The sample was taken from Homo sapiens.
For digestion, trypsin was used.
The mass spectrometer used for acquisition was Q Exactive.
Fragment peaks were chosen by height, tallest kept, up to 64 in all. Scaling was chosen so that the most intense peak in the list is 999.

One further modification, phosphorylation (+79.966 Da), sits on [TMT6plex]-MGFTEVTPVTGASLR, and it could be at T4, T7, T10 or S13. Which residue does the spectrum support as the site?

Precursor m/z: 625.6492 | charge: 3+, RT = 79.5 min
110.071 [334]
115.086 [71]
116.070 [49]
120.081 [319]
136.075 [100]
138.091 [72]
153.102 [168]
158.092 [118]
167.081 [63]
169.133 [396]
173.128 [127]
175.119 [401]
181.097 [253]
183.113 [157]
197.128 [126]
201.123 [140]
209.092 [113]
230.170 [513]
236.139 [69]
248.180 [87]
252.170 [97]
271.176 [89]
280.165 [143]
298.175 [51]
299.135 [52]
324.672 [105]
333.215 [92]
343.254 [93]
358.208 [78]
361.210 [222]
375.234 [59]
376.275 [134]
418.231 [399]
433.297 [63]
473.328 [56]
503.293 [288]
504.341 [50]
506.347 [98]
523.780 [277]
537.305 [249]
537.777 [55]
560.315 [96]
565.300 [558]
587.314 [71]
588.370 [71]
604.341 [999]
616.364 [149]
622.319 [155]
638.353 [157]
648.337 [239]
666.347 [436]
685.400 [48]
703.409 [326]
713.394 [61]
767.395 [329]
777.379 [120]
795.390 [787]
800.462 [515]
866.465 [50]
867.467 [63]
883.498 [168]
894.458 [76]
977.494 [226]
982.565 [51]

Position of the modification: T7. Written out: [TMT6plex]-MGFTEVT[Phospho]PVTGASLR. b4 at 666.347, b5 at 795.390 and b6 at 894.458 will fit T7 but will not fit T4. Judged by y6 at 604.341, y7 at 703.409 and y8 at 800.462, the fit is to T7 and not to T10. Ion(s) y6 at 604.341, y7 at 703.409 and y8 at 800.462: match for T7, no match for S13.

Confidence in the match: 99%
Peak assignments: 175.12: y1; 375.23: y3; 503.29: y5; 604.34: y6; 703.41: y7; 800.46: y8; 361.21: b1; 418.23: b2; 565.30: b3; 666.35: b4; 795.39: b5; 894.46: b6; 158.09: y1-NH3; 271.18: y2-NH3; 358.21: y3-NH3; 587.31: y6-NH3; 685.40: y7-H2O; 883.50: y9-H3PO4; 982.57: y10-H3PO4; 648.34: b4-H2O; 777.38: b5-H2O; 977.49: b7-H3PO4; 333.22: a1; 537.31: a3; 638.35: a4; 767.40: a5; 866.47: a6; 169.13: internal-PV-CO; 173.13: internal-VT-CO; 183.11: internal-VT-H2O; 197.13: internal-PV; 201.12: internal-VT; 280.17: internal-PVT-H2O; 298.18: internal-PVT; 120.08: imm F; 230.17: cleaved tag